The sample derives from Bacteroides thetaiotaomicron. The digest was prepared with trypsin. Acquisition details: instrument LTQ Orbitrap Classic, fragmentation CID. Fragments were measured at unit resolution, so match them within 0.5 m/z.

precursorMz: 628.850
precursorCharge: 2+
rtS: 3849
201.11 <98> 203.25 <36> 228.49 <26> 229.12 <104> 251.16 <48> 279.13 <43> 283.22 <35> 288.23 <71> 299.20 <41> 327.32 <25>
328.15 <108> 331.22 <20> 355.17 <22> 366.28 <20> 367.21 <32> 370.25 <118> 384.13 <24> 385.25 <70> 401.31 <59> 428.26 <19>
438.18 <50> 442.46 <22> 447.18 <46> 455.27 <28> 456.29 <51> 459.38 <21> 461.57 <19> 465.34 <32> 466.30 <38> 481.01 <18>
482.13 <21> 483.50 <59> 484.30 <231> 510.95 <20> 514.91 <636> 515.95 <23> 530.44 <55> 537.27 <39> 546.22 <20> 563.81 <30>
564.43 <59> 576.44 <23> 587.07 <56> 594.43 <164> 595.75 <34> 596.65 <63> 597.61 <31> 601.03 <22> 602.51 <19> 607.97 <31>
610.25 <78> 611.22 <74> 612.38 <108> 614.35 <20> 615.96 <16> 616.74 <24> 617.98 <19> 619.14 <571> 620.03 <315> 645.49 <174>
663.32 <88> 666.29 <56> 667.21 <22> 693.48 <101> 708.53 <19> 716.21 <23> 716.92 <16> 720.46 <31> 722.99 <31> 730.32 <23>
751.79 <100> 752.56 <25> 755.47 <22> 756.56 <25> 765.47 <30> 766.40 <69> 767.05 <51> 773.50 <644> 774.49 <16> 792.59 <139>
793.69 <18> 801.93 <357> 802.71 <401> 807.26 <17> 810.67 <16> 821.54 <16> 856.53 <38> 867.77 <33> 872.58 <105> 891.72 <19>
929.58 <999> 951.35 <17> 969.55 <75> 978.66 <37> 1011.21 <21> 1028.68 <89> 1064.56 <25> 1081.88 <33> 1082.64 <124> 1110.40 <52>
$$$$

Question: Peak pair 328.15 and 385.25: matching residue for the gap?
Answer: The gap comes to 57.10. The residue that fits is glycine (G), residue mass 57.02.

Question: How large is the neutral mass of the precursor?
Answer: With 1.00728 as the proton mass, (m/z − 1.00728) × 2 = 1255.685 Da.

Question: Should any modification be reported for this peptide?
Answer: No, there is none to report.

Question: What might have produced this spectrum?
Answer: DLVGVQDELLR, strong

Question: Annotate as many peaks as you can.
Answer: a2 at 201.11, b2 at 229.12, y2 at 288.23, b3 at 328.15, b4-H2O at 367.21, b4 at 385.25, y3 at 401.31, b5-H2O at 466.30, b5 at 484.30, y9 2+ at 514.91, y4 at 530.44, b6-H2O at 594.43, b6 at 612.38, y5 at 645.49, y6-H2O at 755.47, y6 at 773.50, y6 iso1 at 774.49, b8 at 856.53, y7 at 872.58, y8 at 929.58, b9 at 969.55, y9 at 1028.68, b10-H2O at 1064.56, b10 at 1082.64

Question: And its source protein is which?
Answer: RNA polymerase sigma factor (PO127_14870, A0AAP3SGH2), residues 9 to 19 (not unique: other genes encoding it, 3).

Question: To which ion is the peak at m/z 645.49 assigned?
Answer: Peak at m/z 645.49, assigned y5: the last 5 residues (DELLR), charge 1+.

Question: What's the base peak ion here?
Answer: What appears at m/z 929.58 is y8, namely the last 8 residues (GVQDELLR), charge 1+.